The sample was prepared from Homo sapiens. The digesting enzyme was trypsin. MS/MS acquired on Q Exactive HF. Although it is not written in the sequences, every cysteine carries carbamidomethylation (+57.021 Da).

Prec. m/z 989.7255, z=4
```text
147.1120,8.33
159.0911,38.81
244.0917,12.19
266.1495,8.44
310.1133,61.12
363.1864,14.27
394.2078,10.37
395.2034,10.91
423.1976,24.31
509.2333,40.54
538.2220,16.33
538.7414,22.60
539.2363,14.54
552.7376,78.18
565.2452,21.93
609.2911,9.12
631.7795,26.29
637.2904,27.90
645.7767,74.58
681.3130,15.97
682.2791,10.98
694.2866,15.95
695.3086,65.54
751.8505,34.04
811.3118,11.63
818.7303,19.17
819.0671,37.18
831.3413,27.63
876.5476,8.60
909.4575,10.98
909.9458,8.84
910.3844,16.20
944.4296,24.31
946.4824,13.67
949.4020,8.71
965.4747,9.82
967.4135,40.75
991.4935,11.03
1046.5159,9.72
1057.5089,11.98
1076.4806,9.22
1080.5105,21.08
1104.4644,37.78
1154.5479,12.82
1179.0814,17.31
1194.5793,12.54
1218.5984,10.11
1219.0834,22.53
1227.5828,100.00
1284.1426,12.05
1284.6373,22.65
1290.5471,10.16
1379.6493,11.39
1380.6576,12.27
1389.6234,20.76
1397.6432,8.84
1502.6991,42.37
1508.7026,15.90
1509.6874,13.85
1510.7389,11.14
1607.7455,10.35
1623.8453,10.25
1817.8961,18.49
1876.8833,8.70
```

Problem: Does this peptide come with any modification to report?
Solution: None.

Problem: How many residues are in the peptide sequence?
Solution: The peptide has 36 residues.

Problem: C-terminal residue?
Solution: Lysine (K).

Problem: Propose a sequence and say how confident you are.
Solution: DGHLDGSEVGHWVLPPAQDQPLVEANHLLHESDTDK
Match confidence: 99%

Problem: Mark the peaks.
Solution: y1 147.1120, y3 363.1864, y5 565.2452, y6 694.2866, y7 831.3413, y8 944.4296, y9 1057.5089, y10 1194.5793, y12 1379.6493, y13 1508.7026, y14 1607.7455, y16 1817.8961, y16^2 909.4575, y21^2 1179.0814, y22^2 1227.5828, y22^3 818.7303, y23^2 1284.1426, b3 310.1133, b4 423.1976, b5 538.2220, b7 682.2791, b8 811.3118, b9 910.3844, b10 967.4135, b11 1104.4644, b11^2 552.7376, b12 1290.5471, b12^2 645.7767, b13 1389.6234, b13^2 695.3086, b14 1502.6991, b14^2 751.8505, y12-H2O^2 681.3130, y22-H2O^2 1218.5984, y22-NH3^2 1219.0834, b10-H2O 949.4020, a4 395.2034, internal-QD 244.0917, internal-PPA 266.1495, internal-PPAQ 394.2078, internal-PPAQD 509.2333, internal-PPAQDQ 637.2904, imm W 159.0911, y22^3 M+1 819.0671, y23^2 M+1 1284.6373, y12 M+1 1380.6576

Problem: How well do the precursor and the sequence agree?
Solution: That is an error of -1.1 ppm, since the calculated m/z is 989.7266.

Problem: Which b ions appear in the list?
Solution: b3, b4, b5, b7, b8, b9, b10, b11, b12, b13 and b14.

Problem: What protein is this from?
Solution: Reticulocalbin-3 (RCN3, Q96D15), residues 258 to 293.